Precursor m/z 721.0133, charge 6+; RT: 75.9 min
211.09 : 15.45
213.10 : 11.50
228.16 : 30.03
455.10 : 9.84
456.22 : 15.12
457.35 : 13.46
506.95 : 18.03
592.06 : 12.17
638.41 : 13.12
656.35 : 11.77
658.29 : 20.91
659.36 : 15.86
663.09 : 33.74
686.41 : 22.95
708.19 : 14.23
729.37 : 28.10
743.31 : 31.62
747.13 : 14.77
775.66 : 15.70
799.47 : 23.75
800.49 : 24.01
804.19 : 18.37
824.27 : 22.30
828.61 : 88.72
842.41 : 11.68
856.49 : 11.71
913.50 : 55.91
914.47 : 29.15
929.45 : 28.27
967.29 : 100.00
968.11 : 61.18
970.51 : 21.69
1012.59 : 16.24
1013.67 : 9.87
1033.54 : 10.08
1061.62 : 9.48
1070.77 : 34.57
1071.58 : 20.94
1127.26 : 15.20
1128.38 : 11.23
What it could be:
* DERATLLNVPDLSDSIHSANASERDDISEIQSLASDHSGR | 90%
Mods: none
Molecular formula: C176H286N56O71
Calculated mass: 4320.0490 Da
Bonds covered: 10 of 39
What each peak is: y(4) = 456.22 | y(6) = 658.29 | y(7) = 729.37 | y(8) = 842.41 | y(9) = 929.45 | y(29)^3 = 1033.54 | b(6) = 686.41 | b(7) = 799.47 | b(8) = 913.50 | b(9) = 1012.59 | b(9)^2 = 506.95 | b(8) 13C = 914.47 | b(9) 13C = 1013.67

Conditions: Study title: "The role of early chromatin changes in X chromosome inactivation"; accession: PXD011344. Taxon: Mus musculus. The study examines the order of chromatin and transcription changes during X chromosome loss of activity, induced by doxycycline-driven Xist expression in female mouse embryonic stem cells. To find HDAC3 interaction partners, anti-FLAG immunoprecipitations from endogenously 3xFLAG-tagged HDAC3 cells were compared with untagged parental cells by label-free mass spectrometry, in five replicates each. The sample: strain: TX1072 female embryonic stem cell line or derived clone; material: embryonic stem cell nuclear extract; extract: anti-FLAG immunoprecipitation, on-bead digest. Protein cleavage by trypsin. Instrument: Orbitrap Fusion, HCD. Fragment m/z values are accurate only to about 0.5.